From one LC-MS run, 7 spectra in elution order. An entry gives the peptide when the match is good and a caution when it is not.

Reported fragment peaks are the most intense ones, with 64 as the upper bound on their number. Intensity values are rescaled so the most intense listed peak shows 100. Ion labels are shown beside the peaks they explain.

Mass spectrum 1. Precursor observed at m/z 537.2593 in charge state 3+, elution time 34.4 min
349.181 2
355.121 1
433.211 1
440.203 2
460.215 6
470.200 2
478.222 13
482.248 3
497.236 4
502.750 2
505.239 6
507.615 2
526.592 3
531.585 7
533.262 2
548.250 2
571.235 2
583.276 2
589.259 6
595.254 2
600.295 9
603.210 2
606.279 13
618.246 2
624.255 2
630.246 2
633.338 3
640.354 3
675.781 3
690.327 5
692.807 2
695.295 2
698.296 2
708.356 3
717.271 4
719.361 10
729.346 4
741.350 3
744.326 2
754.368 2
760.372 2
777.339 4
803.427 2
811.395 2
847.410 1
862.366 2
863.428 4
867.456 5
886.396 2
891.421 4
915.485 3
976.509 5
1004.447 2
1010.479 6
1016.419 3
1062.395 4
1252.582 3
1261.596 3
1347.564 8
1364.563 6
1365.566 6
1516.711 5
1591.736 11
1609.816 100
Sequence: unknown

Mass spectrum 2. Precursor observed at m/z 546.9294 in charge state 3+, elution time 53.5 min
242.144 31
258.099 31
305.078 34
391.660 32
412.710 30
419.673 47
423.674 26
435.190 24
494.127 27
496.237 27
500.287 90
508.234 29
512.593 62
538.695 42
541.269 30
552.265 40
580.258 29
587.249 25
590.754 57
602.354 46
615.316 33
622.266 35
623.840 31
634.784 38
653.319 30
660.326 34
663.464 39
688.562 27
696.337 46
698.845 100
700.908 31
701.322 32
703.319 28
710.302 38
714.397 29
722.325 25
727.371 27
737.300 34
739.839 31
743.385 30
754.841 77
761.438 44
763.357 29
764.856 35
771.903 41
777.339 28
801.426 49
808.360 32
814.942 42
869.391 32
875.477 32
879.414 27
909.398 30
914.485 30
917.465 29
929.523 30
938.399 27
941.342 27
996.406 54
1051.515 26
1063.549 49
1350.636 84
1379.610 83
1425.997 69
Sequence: no reliable match

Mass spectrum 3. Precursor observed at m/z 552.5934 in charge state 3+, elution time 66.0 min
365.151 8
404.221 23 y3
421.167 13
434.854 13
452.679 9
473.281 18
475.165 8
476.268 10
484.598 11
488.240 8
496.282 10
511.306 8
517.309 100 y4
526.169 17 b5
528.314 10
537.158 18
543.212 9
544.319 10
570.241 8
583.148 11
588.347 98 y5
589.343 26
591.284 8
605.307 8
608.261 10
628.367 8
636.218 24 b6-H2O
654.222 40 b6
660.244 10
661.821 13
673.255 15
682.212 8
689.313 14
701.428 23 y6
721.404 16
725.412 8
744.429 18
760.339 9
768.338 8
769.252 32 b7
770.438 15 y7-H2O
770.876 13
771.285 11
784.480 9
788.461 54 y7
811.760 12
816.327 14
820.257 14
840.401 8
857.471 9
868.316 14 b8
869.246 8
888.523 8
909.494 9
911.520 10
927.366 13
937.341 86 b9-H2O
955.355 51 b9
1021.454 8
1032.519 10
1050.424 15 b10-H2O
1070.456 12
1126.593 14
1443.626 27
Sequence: SVEDAQDVSLALTQR with an aluminium ion in place of three protons (+23.958 Da); the site is not settled
Match probability: 0.90

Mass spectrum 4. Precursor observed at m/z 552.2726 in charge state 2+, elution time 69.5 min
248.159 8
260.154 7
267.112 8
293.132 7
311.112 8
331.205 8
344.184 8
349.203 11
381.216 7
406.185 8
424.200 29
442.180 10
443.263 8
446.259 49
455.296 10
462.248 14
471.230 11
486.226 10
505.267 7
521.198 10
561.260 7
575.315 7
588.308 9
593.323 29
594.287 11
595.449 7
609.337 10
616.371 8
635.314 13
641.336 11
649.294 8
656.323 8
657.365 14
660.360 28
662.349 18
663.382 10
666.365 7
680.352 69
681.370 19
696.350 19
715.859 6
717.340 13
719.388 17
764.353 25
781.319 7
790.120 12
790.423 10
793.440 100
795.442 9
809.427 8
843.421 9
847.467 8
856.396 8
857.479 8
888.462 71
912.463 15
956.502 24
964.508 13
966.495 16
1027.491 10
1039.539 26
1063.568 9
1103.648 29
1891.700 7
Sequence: no reliable match

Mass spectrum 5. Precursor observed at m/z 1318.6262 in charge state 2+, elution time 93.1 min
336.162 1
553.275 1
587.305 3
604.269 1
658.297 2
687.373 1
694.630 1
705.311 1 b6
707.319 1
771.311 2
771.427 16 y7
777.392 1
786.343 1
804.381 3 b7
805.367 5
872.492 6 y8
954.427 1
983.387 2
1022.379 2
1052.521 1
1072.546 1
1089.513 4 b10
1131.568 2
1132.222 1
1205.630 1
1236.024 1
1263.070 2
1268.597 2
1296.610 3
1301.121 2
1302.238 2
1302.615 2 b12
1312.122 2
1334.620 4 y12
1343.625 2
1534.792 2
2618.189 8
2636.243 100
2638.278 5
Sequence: EFSNQVVGQ(+0.98)VNVEM(+15.99)DATPGIDLTR
Match probability: 0.50
Alternatives: EFSNQVVGQVN(+0.98)VEM(+15.99)DATPGIDLTR (0.15); EFSN(+0.98)QVVGQVNVEM(+15.99)DATPGIDLTR (0.05)

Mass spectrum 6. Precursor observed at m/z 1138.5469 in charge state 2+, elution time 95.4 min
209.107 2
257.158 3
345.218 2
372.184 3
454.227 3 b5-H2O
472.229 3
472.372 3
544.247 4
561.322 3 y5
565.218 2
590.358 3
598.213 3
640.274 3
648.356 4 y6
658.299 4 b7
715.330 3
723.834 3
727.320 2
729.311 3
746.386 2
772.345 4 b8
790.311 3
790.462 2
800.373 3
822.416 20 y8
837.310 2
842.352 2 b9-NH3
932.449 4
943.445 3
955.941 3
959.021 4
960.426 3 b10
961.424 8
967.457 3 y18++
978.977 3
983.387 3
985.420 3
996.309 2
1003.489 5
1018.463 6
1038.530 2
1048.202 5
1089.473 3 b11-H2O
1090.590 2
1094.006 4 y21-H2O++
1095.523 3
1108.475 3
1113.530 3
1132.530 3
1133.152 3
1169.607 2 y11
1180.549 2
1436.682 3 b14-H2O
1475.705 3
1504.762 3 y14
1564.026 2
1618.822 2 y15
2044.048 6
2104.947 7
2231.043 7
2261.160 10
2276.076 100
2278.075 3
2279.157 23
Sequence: AVATEAN(+0.98)NSTFFSISSSDLVSK
Match probability: 0.80
Alternatives: AVATEANN(+0.98)STFFSISSSDLVSK (0.05)

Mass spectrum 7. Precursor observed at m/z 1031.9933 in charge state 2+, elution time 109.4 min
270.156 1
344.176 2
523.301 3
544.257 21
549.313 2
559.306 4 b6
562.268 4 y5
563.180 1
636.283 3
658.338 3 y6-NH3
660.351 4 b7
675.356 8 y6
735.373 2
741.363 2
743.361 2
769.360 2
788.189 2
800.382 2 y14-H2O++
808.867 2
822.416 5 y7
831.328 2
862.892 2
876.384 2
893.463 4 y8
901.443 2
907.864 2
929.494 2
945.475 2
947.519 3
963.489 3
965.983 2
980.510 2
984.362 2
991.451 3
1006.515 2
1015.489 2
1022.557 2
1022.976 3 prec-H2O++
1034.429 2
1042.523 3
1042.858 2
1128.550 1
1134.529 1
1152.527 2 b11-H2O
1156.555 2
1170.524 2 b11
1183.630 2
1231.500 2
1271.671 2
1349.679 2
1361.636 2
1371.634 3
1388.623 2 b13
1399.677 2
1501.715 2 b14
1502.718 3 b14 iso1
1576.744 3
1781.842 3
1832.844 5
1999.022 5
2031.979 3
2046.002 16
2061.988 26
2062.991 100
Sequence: LSASSLTM(+15.99)ESFAFLW(+15.99)AGGR
Match probability: 0.35

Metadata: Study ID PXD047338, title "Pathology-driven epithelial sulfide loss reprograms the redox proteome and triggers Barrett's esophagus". The biological source of the sample is Homo sapiens. Biopsies lysed in HEN buffer with NBF-Cl; persulfidated proteins enriched (dimedone-based switch) or total proteome after methanol/chloroform precipitation; trypsin digestion, HLB desalting; nanoLC C18 gradient, timsTOF Pro 2 PASEF DDA; PEAKS Online. Conditions of this sample: material: esophageal biopsy. Enzyme: trypsin. Mass spectrometer used: timsTOF Pro 2.